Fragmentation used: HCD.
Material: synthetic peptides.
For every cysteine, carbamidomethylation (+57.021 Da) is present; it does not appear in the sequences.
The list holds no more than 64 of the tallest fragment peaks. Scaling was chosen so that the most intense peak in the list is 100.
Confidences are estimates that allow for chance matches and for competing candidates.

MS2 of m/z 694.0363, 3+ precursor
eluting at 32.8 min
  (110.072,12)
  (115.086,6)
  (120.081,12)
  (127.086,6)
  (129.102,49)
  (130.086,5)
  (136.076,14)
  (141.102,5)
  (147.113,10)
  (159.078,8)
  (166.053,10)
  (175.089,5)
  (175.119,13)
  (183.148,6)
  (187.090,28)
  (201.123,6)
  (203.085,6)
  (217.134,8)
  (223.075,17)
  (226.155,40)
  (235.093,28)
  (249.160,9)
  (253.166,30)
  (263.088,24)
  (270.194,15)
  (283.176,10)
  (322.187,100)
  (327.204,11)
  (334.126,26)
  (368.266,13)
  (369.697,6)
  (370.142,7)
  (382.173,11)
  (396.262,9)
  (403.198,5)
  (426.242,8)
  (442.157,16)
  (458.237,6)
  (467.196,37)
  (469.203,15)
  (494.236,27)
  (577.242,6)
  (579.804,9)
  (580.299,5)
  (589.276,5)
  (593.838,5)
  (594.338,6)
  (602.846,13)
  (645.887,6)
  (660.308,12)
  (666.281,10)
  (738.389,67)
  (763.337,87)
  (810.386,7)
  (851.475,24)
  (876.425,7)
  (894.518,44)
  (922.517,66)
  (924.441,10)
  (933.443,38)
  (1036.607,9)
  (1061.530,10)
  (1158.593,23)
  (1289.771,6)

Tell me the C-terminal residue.
R (arginine).

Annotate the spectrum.
175.119: y1 +R
322.187: y2 +F
494.236: y4 +GD
666.281: y6 +GD
763.337: y7 +P
382.173: y7++
876.425: y8 +L
933.443: y9 +G
1061.530: y10 +K
1158.593: y11 +P
579.804: y11++
270.194: b2 +LR
738.389: b7
369.697: b7++
851.475: b8 +L
426.242: b8++
922.517: b9 +A
602.846: b12++ +PKG
253.166: b2-NH3
127.086: b2-NH3++
593.838: b12-H2O++
594.338: b12-NH3++
894.518: a9
226.155: internal PK
283.176: internal PKG
396.262: internal PKGL
442.157: internal PGDGD
469.203: internal PGAQD
120.081: F immonium

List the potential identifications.
LRPGAQDLAPKGLPGDGDFR
Certainty: confident, 99%